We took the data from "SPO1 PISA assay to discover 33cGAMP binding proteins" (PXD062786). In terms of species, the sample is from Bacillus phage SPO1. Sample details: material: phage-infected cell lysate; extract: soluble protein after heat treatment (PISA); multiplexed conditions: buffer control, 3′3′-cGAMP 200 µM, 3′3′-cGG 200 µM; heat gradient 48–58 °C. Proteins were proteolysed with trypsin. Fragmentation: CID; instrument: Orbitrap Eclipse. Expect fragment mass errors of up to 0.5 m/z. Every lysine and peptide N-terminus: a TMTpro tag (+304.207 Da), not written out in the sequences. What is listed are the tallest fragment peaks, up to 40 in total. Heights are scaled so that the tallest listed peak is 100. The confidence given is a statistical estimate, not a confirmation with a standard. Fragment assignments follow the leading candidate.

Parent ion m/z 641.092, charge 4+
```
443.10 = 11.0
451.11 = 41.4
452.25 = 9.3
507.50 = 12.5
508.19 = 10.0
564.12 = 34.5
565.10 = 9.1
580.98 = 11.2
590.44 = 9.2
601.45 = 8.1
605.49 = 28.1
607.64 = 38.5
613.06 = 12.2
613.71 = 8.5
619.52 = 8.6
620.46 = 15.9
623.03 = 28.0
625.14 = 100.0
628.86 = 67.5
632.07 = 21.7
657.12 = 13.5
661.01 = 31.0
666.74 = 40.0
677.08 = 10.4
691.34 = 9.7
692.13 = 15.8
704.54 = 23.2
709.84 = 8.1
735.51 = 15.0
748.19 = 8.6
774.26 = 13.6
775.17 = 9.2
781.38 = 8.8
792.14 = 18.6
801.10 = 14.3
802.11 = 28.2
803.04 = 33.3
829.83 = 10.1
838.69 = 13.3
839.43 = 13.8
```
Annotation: y1 +K 451.11 | y2 +L 564.12 | y3 +L 677.08 | y4 +D 792.14 | y9++ 709.84 | y11++ +EE 838.69 | b3 +LNE 661.01 | b4 +S 748.19 | b5++ +H 443.10 | b6++ +E 507.50 | b14+++ 666.74 | b8++ or b13+++ 628.86 | y10++ or y4-H2O 774.26 | y1 13C 452.25 | y2 13C 565.10
Shortlist:
  LNESHEELQM[Oxidation]THDLLK (very strong, 99%)
Modified residues: oxidation on M10
Theoretical neutral mass: 2560.3452 Da
Share of listed intensity explained: 40%
Bond coverage: 9 of 15
Precursor neutral mass: 2560.339 Da
Order taken from the database: L1-E3, L8-H12